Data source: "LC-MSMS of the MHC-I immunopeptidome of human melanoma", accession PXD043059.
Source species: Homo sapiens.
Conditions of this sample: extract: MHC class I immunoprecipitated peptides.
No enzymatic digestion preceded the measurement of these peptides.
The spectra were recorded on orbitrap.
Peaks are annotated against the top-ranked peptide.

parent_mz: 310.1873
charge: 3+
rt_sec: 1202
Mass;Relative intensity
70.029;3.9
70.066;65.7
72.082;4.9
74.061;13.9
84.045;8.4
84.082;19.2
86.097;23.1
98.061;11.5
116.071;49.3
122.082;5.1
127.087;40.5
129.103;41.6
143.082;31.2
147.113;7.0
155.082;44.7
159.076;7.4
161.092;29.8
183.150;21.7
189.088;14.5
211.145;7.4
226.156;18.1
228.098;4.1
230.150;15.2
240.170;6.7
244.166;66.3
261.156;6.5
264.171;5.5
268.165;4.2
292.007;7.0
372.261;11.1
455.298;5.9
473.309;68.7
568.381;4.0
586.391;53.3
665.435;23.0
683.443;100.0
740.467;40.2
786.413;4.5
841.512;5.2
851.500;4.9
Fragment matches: y1 +K at 147.113 | y1^2+ at 74.061 | y2 +P at 244.166 | y3 +K at 372.261 | y4 +T at 473.309 | y5 +I at 586.391 | y6 +P at 683.443 | y7 +G at 740.467 | y8 +T at 841.512 | b2 +ST at 189.088 | y1-H2O at 129.103 | y2-H2O at 226.156 | y4-H2O at 455.298 | y5-H2O at 568.381 | y6-H2O at 665.435 | b3-H2O at 228.098 | a2 at 161.092 | int GP-CO at 127.087 | int GP at 155.082 | int TG at 159.076 | int PI-CO at 183.150 | int PI at 211.145 | int TK at 230.150 | int GPI at 268.165 | imm(P) at 70.066 | imm(K-NH3) at 84.082 | imm(L/I) at 86.097
Best candidate: STGPITKPK (confidence 99%)
Mods: none; Error: +1.2 ppm; Bonds covered: 8 of 8; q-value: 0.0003; Source protein: Probable E3 ubiquitin-protein ligase HERC1 (HERC1, Q15751); Protein positions: 702-710; Precursor neutral mass: 927.540 Da